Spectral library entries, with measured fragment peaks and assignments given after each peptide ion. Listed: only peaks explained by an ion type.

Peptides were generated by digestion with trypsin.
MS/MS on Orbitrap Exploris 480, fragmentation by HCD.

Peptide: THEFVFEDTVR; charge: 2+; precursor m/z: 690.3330
120.081 [96](immonium F)  175.119 [185](y1)  211.118 [118](a2)  221.103 [86](b2-H2O)  239.114 [1000](b2)
249.099 [31](internal-HE-H2O)  267.110 [106](internal-HE)  277.116 [40](internal-EF)  340.164 [27](a3)  350.146 [48](b3-H2O)
368.156 [463](b3)  375.234 [221](y3)  414.178 [36](internal-HEF)  487.231 [54](a4)  490.261 [92](y4)
515.225 [105](b4)  619.306 [86](y5)  639.808 [183](y10++)  766.371 [317](y6)  865.440 [338](y7)
1012.508 [702](y8)  1123.545 [106](y9-H2O)  1141.550 [994](y9)
ID confidence: firm

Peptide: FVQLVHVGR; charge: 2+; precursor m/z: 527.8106
120.081 [1000](immonium F)  175.119 [198](y1)  219.149 [682](a2)  232.140 [107](y2)  234.637 [71](y4++)
247.144 [158](b2)  284.171 [44](y5++)  331.209 [110](y3)  341.219 [75](internal-VQL)  375.202 [261](b3)
396.232 [275](y7-NH3++)  404.742 [84](y7++)  454.280 [65](y8++)  468.268 [389](y4)  488.287 [99](b4)
567.336 [450](y5)  680.421 [504](y6)  791.453 [201](y7-NH3)  808.480 [741](y7)  907.552 [65](y8)
ID confidence: firm